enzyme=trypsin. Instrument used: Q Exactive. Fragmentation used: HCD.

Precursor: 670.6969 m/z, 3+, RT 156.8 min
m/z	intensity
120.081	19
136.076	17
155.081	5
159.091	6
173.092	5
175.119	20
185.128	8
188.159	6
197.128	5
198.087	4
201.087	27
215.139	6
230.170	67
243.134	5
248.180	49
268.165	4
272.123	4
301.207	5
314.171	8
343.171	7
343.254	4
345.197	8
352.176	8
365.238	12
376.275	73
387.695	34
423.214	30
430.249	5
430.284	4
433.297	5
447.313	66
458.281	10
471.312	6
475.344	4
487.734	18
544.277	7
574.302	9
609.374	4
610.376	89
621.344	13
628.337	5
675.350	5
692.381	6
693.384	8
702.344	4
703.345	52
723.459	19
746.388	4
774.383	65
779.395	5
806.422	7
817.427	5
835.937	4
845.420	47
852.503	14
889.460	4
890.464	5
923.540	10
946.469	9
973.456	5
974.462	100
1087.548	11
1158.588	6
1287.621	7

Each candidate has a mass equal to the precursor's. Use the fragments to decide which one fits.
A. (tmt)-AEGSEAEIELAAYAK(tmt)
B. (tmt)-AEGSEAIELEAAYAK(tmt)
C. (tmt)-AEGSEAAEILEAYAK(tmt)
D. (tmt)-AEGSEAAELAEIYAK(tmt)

Choice D ((tmt)-AEGSEAAELAEIYAK(tmt)). Matches among the b and y ions: 8 for A, 8 for B, 12 for C and 16 for D.

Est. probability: 99%
Ion assignments:
b8: 974.462
y3: 610.376
y1: 376.275
intact tag: 230.170
y2: 447.313
b6: 774.383
b5: 703.345
b7: 845.420
internal EA: 201.087
y4: 723.459
immonium Y: 136.076
y5: 852.503
b9: 1087.548
y6: 923.540
b4: 574.302
a8: 946.469
internal AEL: 314.171
internal LA: 185.128
b11: 1287.621
internal EL-CO: 215.139
b10: 1158.588
b2: 430.249
internal EA-CO: 173.092
b1: 301.207
a5: 675.350
a7: 817.427
internal EL: 243.134
internal EAA: 272.123
y2-NH3: 430.284
a6: 746.388